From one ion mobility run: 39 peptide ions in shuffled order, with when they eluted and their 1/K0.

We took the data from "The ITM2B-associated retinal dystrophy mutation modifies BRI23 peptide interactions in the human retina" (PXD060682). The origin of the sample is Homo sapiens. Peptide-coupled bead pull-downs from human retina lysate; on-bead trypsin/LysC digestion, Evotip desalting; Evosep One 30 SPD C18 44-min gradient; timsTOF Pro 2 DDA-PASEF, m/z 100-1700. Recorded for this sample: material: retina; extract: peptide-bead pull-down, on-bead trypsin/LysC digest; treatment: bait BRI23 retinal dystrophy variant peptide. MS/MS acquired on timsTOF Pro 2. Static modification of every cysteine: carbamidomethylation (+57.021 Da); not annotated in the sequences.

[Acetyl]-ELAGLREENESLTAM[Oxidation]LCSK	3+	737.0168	29.4	0.954
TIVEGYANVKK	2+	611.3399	12.6	0.973
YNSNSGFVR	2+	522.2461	12.9	0.836
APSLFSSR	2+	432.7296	18.8	0.800
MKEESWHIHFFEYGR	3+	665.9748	30.1	0.916
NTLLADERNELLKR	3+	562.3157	22.5	0.848
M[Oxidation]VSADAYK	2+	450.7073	10.0	0.791
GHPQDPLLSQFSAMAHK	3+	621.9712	31.5	0.937
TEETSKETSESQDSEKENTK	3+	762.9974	4.6	0.951
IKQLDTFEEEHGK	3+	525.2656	13.9	0.815
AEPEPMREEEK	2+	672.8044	7.6	0.937
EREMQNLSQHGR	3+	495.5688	6.7	0.764
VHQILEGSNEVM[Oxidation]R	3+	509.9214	16.3	0.844
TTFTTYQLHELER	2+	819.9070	25.6	1.106
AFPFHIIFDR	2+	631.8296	38.5	0.971
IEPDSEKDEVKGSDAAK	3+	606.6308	6.9	0.856
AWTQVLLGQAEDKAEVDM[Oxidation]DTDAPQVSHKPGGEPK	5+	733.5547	33.1	1.007
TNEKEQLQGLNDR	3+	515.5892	11.2	0.821
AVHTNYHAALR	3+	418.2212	8.0	0.757
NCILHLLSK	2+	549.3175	36.2	0.926
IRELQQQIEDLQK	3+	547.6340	23.6	0.798
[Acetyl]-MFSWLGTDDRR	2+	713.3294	41.1	1.030
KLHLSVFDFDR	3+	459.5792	31.4	0.773
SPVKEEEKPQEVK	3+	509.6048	6.0	0.817
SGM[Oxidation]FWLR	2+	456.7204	34.0	0.789
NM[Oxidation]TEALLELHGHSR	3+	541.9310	25.3	0.829
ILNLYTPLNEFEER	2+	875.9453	39.7	1.133
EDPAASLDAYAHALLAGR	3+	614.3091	42.2	0.909
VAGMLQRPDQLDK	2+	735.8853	16.8	1.047
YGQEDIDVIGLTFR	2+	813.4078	38.5	1.082
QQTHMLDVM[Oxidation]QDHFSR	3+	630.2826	24.3	0.901
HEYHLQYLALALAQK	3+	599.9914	34.5	0.886
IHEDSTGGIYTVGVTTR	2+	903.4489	19.3	1.121
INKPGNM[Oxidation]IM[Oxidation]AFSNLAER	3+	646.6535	36.3	0.863
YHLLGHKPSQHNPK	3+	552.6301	6.1	0.817
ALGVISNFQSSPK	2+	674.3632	26.1	1.043
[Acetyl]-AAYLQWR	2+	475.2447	36.1	0.825
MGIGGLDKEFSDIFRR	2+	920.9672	37.8	1.229
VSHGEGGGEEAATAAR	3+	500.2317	5.7	0.771